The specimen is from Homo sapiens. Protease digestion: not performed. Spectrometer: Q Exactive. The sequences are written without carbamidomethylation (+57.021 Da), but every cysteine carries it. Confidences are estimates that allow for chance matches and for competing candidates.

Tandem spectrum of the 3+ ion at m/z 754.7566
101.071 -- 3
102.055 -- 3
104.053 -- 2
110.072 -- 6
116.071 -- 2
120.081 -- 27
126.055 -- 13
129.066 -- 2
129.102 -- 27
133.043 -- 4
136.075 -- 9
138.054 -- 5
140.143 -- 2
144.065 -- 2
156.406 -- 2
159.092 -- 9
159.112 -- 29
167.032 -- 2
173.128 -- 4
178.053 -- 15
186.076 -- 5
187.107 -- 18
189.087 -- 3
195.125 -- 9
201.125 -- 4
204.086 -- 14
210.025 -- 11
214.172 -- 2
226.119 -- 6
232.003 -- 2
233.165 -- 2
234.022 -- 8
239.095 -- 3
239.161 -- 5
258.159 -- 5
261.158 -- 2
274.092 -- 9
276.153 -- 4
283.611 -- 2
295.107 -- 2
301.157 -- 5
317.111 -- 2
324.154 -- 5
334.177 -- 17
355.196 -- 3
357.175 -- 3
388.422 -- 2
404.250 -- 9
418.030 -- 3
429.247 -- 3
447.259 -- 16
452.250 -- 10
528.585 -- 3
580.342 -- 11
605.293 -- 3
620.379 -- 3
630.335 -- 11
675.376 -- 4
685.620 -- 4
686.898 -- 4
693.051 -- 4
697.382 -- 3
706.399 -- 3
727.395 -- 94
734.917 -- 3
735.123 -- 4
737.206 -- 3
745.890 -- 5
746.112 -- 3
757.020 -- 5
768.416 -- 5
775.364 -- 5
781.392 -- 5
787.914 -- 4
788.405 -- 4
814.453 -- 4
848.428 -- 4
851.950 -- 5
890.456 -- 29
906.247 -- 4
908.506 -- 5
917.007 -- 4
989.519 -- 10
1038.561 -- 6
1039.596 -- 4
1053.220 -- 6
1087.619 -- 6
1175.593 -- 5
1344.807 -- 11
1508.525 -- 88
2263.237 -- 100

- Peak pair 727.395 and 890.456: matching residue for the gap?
  It works out to 163.061, which fits tyrosine (Y) (residue mass 163.063).

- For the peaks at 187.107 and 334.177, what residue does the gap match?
  That is a gap of 147.070, so it matches phenylalanine (F) (residue mass 147.068).

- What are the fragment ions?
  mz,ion
276.153,y2
404.250,y3
630.335,y5
727.395,y6
890.456,y7
989.519,y8
1175.593,y9
787.914,y13++
851.950,y14++
908.506,y15++
1038.561,y17++
187.107,b2
334.177,b3
447.259,b4
686.898,b12++
768.416,b13++
355.196,y6-H2O++
429.247,b4-H2O
159.112,a2
324.154,internal-PPE
452.250,internal-PPEK
580.342,internal-PPEKK
102.055,immonium E
120.081,immonium F
136.075,immonium Y
159.092,immonium W

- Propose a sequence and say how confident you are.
  SVFLIKGDKVWVYPPEKKE
Reliability: secure

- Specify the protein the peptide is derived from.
  Hemopexin (HPX, P02790), residues 107 to 125.